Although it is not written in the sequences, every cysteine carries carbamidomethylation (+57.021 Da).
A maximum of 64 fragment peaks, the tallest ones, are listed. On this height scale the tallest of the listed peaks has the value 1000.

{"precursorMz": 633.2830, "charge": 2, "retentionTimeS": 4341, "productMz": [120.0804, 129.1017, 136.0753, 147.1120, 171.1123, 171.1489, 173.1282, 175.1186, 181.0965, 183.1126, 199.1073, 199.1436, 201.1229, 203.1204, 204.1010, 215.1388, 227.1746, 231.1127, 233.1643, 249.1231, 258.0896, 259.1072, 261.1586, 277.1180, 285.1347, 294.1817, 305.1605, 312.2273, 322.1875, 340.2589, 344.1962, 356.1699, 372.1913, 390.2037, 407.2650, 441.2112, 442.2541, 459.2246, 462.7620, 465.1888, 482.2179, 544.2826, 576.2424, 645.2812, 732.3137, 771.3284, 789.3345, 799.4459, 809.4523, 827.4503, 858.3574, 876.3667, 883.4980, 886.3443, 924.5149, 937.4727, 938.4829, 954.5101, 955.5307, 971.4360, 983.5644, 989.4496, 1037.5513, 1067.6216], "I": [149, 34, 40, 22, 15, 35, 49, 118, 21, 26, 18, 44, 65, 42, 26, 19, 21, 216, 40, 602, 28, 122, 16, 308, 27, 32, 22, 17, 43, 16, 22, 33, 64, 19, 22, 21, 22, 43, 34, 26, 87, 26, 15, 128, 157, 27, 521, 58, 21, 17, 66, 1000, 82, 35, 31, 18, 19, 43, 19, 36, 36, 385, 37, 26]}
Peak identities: y1 +R (175.1186), y2 +F (322.1875), y3 +C (482.2179), y4 +Y (645.2812), y5 +S (732.3137), y6 +G (789.3345), y7 +S (876.3667), y8 +L (989.4496), b2 +EF (277.1180), b3 +L (390.2037), y2-NH3 (305.1605), y3-NH3 (465.1888), y6-H2O (771.3284), y7-H2O (858.3574), y8-H2O (971.4360), b2-H2O (259.1072), b3-H2O (372.1913), b4-H2O (459.2246), a2 (249.1231), int. LS-CO (173.1282), int. LS-H2O (183.1126), int. LS (201.1229), int. FL-CO (233.1643), int. FL (261.1586), imm F (120.0804), imm Y (136.0753)
Putative peptide: EFLSGSYCFR
Confidence in the match: confident
Mods: only the fixed ones
Molecular formula: C57H80N14O17S
Calculated mass: 1264.5547 Da
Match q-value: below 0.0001
From protein: Endoplasmic reticulum lectin 1 (ERLEC1, Q96DZ1)
Position in protein: 337-346
Protein's organism: Homo sapiens
Precursor neutral mass: 1264.551 Da

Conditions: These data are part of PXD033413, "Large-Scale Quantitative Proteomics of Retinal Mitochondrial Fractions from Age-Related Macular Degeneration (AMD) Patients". Organism of origin: Homo sapiens. Sample conditions: material: retinal pigment epithelium, organelle-enriched fraction; clinical group: no AMD (Minnesota Grading System stage 1). Enzymatic digestion was performed using trypsin. Mass spectrometer used: Orbitrap Fusion Lumos.